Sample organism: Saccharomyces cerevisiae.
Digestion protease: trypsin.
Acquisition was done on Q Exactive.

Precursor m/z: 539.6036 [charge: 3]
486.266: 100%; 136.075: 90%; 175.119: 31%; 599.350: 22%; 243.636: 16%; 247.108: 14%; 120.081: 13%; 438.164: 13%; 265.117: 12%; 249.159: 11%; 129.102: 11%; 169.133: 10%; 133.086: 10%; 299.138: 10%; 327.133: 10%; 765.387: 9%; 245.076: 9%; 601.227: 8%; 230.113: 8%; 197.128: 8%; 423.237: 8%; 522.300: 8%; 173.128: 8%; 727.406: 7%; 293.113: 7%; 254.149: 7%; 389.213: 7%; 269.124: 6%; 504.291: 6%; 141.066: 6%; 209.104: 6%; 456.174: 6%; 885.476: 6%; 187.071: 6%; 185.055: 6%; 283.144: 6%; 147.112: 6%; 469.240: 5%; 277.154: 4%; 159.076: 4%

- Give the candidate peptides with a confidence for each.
  EYYYLGTQLPVDR
Confidence in the match: very strong, 99%

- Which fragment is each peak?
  [(136.075, "immonium Y"), (141.066, "int GT-H2O"), (159.076, "int GT"), (169.133, "int PV-CO"), (175.119, "y1"), (197.128, "int PV"), (230.113, "int TQ"), (243.636, "y4²⁺"), (249.159, "int YL-CO"), (265.117, "a2"), (277.154, "int YL"), (293.113, "b2"), (299.138, "int YY-CO"), (327.133, "int YY"), (389.213, "y3"), (438.164, "b3-H2O"), (456.174, "b3"), (469.240, "y4-NH3"), (486.266, "y4"), (599.350, "y5"), (601.227, "b4-H2O"), (727.406, "y6"), (885.476, "y8")]